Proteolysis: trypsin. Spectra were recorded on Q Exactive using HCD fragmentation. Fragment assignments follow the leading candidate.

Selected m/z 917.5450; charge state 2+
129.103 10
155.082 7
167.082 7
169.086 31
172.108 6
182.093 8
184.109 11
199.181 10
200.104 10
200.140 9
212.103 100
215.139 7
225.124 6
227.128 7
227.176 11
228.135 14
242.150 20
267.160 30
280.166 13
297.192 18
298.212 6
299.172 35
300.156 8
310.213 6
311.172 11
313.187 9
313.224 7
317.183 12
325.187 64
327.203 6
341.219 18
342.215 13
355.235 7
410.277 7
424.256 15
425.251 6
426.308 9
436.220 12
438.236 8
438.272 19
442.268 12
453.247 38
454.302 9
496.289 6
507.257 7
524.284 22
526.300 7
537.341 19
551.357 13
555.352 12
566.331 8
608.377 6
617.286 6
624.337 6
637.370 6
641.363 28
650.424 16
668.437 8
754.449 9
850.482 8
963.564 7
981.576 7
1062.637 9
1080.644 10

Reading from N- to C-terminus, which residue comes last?
Valine, symbol V.

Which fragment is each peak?
317.183 y3, 641.363 y6, 754.449 y7, 227.176 b2, 298.212 b3, 355.235 b4, 454.302 b5, 555.352 b6, 668.437 b7, 981.576 b11, 1080.644 b12, 299.172 y3-H2O, 300.156 y3-NH3, 624.337 y6-NH3, 537.341 b6-H2O, 650.424 b7-H2O, 963.564 b11-H2O, 1062.637 b12-H2O, 199.181 a2, 426.308 a5, 228.135 int. AGV, 242.150 int. LAG, 310.213 int. VLP, 313.187 int. IAQ, 325.187 int. LPN, 327.203 int. GGVL, 341.219 int. LAGV, 424.256 int. VLPN, 438.272 int. LPNI, 453.247 int. PNIQ, 524.284 int. PNIQA

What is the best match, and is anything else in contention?
LLAGVTIAQGGVLPNIQAV, 99%